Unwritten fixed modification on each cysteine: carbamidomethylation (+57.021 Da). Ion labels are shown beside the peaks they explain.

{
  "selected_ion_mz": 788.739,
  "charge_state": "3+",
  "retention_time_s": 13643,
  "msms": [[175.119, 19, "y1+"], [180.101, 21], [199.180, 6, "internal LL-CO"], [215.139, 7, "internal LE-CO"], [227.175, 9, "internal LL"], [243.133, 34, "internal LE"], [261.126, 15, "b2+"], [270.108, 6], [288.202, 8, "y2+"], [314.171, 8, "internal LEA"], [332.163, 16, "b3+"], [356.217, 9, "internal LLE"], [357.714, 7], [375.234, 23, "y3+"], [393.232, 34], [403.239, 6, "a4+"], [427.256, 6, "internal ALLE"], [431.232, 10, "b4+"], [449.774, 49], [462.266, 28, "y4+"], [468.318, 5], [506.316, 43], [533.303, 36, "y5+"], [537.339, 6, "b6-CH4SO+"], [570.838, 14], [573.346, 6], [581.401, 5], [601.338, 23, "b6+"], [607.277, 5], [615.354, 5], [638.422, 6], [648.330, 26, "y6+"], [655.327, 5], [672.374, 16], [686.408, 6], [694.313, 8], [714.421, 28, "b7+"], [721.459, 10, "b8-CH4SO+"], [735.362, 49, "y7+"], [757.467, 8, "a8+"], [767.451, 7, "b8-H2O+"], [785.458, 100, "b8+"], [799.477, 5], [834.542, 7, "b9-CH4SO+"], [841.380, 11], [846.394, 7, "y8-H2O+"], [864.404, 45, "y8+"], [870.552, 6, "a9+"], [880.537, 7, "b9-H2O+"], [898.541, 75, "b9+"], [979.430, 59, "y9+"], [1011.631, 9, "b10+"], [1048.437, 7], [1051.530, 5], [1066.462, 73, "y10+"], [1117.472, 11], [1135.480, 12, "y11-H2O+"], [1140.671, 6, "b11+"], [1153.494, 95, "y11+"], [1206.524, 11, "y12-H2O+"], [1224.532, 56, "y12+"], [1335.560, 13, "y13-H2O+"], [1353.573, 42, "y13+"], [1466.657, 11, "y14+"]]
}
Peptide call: LM[Oxidation]AVGLLALLEASSDESDASSLR
Reliability: near certain, 99%
Runners-up: none close
Mods: oxidation on M2; Matched intensity: 79%; Order not shown by the fragments: L1-M2, G5-L6

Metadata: Sample details: organism: Synechococcus; treatment: cyanophage infection. Proteins were cut into peptides with trypsin. Setup: Q Exactive, HCD.